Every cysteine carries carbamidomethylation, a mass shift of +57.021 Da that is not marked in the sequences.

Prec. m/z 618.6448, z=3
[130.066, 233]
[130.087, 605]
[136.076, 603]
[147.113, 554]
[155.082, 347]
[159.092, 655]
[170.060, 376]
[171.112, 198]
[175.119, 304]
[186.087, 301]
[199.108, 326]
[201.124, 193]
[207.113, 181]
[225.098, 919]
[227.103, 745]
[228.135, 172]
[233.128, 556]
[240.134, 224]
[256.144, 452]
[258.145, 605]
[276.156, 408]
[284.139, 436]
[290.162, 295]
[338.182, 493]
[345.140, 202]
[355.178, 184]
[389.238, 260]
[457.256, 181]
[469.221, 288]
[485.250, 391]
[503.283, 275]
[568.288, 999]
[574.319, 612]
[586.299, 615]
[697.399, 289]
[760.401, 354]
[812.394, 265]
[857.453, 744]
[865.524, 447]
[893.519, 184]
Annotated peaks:
147.113  y1+ +K
276.156  y2+ +E
389.238  y3+ +L
503.283  y4+ +N
574.319  y5+ +A
760.401  y6+ +W
857.453  y7+ +P
225.098  b2+ +HS
338.182  b3+ +I
485.250  b4+ +F
586.299  b5+ +T
812.394  b7+ +PE
130.087  y1-NH3+
258.145  y2-H2O+
568.288  b5-H2O+
457.256  a4+
171.112  internal-TP-CO
186.087  internal-AN
199.108  internal-TP
201.124  internal-SI
227.103  internal-PE
228.135  internal-NL
256.144  internal-PW-CO
284.139  internal-PW
355.178  internal-PWA
469.221  internal-ANPW
159.092  immonium W
Best match: HSIFTPEANPWANLEK
ID confidence: 0.99
Competing matches: n/a
Elemental formula: C85H124N22O25 | Theoretical neutral mass: 1852.9108 Da | Intensity explained: 74% | Bonds covered: 12 of 15 | Taxon: Equus caballus | Neutral mass: 1852.913 Da | Stretches of unproven order: H1-S2, P6-E7, A8-N9

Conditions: The sample derives from Equus caballus. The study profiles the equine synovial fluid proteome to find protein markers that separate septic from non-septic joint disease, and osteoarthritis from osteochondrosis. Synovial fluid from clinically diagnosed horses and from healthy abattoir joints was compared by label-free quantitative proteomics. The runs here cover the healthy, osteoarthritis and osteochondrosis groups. Recorded for this sample: material: synovial fluid; health: osteoarthritis; extract: ProteoMiner low-abundance protein enrichment, on-bead tryptic digest. Enzymatic digestion was performed using trypsin. Instrument | Q Exactive.